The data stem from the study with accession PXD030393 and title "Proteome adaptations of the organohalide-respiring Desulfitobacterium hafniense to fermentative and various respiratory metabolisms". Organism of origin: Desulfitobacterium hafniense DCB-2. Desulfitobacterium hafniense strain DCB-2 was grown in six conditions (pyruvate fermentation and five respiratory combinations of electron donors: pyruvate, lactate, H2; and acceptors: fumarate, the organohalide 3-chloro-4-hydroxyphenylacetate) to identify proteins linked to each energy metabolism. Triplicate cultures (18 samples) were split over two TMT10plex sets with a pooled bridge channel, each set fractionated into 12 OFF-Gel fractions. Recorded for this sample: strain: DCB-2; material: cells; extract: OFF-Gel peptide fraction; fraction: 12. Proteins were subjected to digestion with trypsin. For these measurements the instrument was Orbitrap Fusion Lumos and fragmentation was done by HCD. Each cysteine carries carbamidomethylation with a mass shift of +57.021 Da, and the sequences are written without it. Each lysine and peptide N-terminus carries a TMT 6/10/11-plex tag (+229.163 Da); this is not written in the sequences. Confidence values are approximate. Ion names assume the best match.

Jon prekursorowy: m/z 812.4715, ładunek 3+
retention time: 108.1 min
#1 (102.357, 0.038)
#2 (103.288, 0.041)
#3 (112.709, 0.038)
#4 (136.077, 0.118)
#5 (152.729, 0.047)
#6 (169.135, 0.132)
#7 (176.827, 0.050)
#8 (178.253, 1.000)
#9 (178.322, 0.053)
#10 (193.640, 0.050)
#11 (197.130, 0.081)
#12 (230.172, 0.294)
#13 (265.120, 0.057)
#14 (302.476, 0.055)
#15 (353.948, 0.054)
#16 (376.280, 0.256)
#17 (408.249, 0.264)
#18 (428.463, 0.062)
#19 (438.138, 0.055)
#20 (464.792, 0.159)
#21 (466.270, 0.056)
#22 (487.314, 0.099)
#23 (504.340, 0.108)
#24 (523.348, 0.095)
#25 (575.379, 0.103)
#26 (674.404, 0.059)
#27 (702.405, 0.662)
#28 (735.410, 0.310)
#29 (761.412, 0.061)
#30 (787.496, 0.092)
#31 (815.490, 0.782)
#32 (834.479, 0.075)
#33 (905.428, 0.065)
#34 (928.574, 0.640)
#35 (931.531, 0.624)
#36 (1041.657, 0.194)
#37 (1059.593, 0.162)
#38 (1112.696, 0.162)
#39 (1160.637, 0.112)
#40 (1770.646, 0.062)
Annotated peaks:
ion	m/z
Imm-Y	136.077
int PV-CO	169.135
int PV	197.130
cleaved tag	230.172
int YT	265.120
y1	376.280
y6(2+)	466.270
b3	487.314
y2	504.340
y3	575.379
b5	702.405
y4	735.410
a6	787.496
b6	815.490
y5	834.479
b7	928.574
y6	931.531
b8	1041.657
y8	1059.593
b9	1112.696
y9	1160.637
Candidate: TVGTNLLLAYTGAPVCAQK (prob. 0.99)
PTMs: only the fixed ones; Formula: C103[13C]8H185N25[15N]2O31S; Precursor error: +11.0 ppm; Bond coverage: 14 of 18; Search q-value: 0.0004; From protein: DNA mismatch repair protein MutS domain protein (Dhaf_3595, B8FQS5); Protein's organism: Desulfitobacterium hafniense; Observed mass: 2434.393 Da